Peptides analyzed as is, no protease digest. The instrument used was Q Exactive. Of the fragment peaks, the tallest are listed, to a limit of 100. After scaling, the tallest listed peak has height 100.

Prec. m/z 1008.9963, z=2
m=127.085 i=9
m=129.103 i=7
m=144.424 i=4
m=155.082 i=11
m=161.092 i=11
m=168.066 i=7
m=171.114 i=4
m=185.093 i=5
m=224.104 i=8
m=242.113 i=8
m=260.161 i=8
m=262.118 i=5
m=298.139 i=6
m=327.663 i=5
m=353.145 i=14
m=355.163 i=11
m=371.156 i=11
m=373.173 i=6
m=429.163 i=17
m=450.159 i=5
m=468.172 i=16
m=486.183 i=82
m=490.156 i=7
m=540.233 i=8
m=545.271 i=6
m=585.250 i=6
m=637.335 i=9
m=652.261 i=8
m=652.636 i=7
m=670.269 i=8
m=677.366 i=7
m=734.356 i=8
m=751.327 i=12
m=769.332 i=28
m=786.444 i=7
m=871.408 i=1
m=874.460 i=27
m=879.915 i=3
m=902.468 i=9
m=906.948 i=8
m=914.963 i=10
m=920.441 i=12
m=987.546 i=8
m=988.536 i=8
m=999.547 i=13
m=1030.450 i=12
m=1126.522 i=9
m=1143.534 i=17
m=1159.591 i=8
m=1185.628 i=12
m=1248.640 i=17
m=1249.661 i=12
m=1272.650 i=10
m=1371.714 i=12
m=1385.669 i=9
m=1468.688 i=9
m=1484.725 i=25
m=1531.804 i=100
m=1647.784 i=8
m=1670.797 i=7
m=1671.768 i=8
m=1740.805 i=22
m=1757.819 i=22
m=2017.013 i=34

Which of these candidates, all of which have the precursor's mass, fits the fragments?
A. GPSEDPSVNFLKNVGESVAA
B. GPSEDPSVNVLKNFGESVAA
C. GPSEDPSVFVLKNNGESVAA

A. Matched b and y ions by option: 18 for A, 13 for B and 13 for C.

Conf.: confident, 99%
Ion assignments: 161.092 y2+ | 260.161 y3+ | 874.460 y9+ | 987.546 y10+ | 1248.640 y12+ | 1531.804 y15+ | 155.082 b2+ | 242.113 b3+ | 371.156 b4+ | 486.183 b5+ | 670.269 b7+ | 769.332 b8+ | 1030.450 b10+ | 1143.534 b11+ | 1385.669 b13+ | 1484.725 b14+ | 1670.797 b16+ | 1757.819 b17+ | 224.104 b3-H2O+ | 353.145 b4-H2O+ | 468.172 b5-H2O+ | 652.261 b7-H2O+ | 751.327 b8-H2O+ | 1126.522 b11-NH3+ | 734.356 b14-NH3++ | 1740.805 b17-NH3+ | 920.441 b18-NH3++ | 127.085 a2+ | 171.114 VA internal | 185.093 PS internal | 262.118 NF internal | 373.173 VGES internal | 429.163 PSED internal | 545.271 PSVNF internal